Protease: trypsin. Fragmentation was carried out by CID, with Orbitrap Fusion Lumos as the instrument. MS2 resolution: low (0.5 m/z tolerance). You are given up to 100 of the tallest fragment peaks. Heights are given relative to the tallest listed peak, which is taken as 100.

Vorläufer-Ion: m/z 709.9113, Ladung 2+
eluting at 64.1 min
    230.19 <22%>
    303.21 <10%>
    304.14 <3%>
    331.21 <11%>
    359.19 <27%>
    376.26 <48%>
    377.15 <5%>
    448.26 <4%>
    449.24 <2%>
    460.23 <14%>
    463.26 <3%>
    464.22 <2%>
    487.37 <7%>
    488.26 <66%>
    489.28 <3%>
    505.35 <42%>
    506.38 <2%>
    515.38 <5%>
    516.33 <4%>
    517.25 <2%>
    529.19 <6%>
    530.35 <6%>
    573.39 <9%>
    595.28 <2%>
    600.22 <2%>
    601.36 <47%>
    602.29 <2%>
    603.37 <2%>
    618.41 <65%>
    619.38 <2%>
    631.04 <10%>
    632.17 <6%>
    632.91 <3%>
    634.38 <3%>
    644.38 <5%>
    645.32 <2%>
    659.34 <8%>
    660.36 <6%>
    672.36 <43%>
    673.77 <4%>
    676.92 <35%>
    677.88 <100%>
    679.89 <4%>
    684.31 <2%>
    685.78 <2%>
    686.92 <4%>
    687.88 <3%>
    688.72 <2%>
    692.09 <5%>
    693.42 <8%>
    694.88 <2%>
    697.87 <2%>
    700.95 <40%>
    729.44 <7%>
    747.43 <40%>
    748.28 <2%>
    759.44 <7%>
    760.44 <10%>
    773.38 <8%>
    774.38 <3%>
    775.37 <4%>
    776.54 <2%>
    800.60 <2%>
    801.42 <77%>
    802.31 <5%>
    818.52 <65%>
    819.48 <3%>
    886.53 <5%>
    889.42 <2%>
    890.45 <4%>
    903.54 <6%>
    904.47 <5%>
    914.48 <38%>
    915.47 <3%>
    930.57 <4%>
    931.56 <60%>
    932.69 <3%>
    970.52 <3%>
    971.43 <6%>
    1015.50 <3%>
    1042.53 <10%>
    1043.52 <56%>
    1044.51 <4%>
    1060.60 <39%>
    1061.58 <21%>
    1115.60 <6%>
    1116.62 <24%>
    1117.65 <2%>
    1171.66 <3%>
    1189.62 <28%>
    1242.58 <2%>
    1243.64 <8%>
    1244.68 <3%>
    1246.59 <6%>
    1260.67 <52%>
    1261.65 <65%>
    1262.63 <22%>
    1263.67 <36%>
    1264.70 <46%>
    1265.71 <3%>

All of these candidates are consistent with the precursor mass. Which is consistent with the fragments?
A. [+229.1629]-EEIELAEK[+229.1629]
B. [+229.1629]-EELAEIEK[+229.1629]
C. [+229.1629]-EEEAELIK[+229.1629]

Which one? B, [+229.1629]-EELAEIEK[+229.1629].

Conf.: 99%
Ions assigned:
- y1, 376.26
- y2, 505.35
- y3, 618.41
- y4, 747.43
- y5, 818.52
- y6, 931.56
- y7, 1060.60
- b1, 359.19
- b2, 488.26
- b3, 601.36
- b4, 672.36
- b5, 801.42
- b6, 914.48
- b7, 1043.52
- y2-18, 487.37
- y4-18, 729.44
- y7-18, 1042.53
- a1, 331.21
- a2, 460.23
- a3, 573.39
- a4, 644.38
- a5, 773.38
- a6, 886.53
- a7, 1015.50
- prec-18^2, 700.95
- y1 M+1, 377.15
- b2 M+1, 489.28
- y2 M+1, 506.38
- b3 M+1, 602.29
- y3 M+1, 619.38
- y4 M+1, 748.28
- b5 M+1, 802.31
- y5 M+1, 819.48
- b6 M+1, 915.47
- y6 M+1, 932.69
- b7 M+1, 1044.51
- y7 M+1, 1061.58